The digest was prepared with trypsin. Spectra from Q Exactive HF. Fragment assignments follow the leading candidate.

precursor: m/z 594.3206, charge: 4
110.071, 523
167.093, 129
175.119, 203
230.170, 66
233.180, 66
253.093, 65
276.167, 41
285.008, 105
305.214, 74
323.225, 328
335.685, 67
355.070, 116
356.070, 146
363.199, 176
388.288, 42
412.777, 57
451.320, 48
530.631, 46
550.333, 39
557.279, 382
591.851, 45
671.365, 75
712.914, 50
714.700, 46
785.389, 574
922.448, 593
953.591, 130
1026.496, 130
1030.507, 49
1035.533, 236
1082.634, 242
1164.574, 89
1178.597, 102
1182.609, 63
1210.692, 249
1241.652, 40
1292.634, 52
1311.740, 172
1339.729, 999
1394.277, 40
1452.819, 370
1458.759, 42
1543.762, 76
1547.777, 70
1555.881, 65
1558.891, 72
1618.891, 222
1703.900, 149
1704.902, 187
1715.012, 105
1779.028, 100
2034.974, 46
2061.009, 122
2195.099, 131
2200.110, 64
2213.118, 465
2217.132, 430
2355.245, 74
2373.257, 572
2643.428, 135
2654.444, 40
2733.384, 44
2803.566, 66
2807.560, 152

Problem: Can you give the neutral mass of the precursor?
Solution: 2373.253 Da, calculated as (m/z − 1.00728) × 4.

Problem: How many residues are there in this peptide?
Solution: 14 residues.

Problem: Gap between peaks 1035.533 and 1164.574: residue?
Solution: Peak-to-peak difference 129.041; matches glutamate (E), residue mass 129.043.

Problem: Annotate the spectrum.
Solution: 110.071 imm(H) | 175.119 y1 | 253.093 HD internal | 276.167 y2 | 305.214 intact tag | 335.685 y5²⁺ | 363.199 y3 | 412.777 b2²⁺ | 530.631 b8³⁺ | 557.279 y4 | 671.365 b11³⁺ | 785.389 y6 | 922.448 y7 | 953.591 b3 | 1035.533 y8 | 1082.634 b4 | 1164.574 y9 | 1210.692 b5 | 1292.634 y10 | 1311.740 a6 | 1339.729 b6 | 1452.819 b7 | 1704.902 b9

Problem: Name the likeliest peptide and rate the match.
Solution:
1) (tmtpro)-SK(tmtpro)EEQELHDIH(cam)STR (confidence 0.90)

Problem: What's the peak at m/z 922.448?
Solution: m/z 922.448 = y7; the last 7 residues (HDIHSTR), charge 1+.

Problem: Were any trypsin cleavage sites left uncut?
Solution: Cleavage was missed after K2, for a total of 1.

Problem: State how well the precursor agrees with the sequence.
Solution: The deviation from the calculated m/z of 594.3206 is 0.0 ppm.

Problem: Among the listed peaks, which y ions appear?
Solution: y1, y2, y3, y4, y5, y6, y7, y8, y9 and y10.